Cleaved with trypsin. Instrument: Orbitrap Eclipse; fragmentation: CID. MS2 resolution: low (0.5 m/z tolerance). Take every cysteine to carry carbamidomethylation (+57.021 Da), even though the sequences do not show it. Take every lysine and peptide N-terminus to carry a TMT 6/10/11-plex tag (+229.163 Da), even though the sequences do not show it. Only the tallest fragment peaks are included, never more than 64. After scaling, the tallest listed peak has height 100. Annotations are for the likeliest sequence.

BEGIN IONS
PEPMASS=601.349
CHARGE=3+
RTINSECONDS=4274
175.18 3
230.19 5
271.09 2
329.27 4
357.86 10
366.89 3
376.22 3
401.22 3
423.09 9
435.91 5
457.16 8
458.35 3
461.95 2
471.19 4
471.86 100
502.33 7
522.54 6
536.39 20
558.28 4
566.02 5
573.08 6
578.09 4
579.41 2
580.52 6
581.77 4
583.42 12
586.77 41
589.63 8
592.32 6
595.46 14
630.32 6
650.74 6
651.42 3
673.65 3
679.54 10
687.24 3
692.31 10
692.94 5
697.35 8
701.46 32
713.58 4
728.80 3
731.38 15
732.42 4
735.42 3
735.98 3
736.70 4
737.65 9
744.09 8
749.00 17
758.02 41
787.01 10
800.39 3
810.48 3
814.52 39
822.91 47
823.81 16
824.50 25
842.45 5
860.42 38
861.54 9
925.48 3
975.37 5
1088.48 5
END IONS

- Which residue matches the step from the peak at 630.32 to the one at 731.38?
  The match is threonine (T): gap 101.06, residue mass 101.05.

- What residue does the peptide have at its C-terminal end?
  Residue: arginine (R).

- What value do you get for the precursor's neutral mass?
  It is 1801.025 Da, since (m/z − 1.00728) × 3 gives that value.

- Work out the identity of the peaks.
  175.18: y1 +R
401.22: y3 +LL
502.33: y4 +T
630.32: y5 +Q
731.38: y6 +T
860.42: y7 +E
975.37: y8 +D
1088.48: y9 +L
737.65: y12++ +QTR
329.27: b1 +V
457.16: b2 +Q
558.28: b3 +T
471.86: b6++ +RLD
536.39: b7++ +E
586.77: b8++ +T
701.46: b10++ +QT
758.02: b11++ +L
814.52: b12++ +L
271.09: y2-NH3
697.35: b4-NH3
810.48: b5-NH3
692.31: b10-H2O++
749.00: b11-H2O++
357.86: b4++ or y6-NH3++
595.46: precursor-H2O+++
458.35: b2 13C
732.42: y6 13C
861.54: y7 13C

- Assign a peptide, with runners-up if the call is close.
  VQTRLDETQTLLR
Estimated confidence: 99%